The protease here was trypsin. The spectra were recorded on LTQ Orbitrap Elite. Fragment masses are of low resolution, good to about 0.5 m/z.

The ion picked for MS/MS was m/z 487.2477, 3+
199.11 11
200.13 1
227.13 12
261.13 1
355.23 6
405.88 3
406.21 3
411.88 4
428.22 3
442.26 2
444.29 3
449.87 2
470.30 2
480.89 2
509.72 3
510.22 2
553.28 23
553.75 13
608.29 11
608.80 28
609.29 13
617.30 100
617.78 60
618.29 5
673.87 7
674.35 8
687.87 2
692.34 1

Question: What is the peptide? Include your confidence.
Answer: IIQSYSGGENVHR (99%)

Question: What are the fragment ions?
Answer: 428.22 y8^2+, 509.72 y9^2+, 553.28 y10^2+, 617.30 y11^2+, 673.87 y12^2+, 449.87 y12^3+, 227.13 b2, 355.23 b3, 442.26 b4, 692.34 b6, 608.29 y11-H2O^2+, 199.11 a2

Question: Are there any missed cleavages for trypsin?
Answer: None.

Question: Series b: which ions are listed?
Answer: b2, b3, b4 and b6.